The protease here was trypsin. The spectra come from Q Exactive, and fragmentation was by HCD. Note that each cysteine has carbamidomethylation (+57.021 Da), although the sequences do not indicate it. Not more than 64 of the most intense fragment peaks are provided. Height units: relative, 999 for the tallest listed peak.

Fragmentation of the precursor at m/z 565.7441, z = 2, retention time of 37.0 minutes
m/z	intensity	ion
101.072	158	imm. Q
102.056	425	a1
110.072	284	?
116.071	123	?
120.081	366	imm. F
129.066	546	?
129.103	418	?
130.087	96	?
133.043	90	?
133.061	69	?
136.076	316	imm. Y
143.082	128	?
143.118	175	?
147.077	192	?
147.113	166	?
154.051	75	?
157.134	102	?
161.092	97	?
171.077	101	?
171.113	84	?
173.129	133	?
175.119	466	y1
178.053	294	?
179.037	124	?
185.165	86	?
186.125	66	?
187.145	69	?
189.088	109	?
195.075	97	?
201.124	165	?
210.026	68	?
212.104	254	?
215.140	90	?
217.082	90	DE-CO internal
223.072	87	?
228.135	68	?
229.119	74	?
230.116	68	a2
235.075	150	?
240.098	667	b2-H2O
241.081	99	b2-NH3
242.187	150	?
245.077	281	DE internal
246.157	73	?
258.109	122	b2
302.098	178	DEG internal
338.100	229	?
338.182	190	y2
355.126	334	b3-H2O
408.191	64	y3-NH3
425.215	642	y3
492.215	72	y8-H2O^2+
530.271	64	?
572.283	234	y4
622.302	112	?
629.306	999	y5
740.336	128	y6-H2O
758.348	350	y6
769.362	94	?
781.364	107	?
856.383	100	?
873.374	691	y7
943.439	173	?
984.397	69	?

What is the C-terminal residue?
That is arginine (R).

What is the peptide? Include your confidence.
EQDEGFSYR (0.99)

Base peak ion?
m/z 629.306, ion y5, the last 5 residues (GFSYR), charge 1+.

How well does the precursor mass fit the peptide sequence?
Error in ppm: +5.3 (calculated m/z 565.7411).

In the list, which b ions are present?
b2.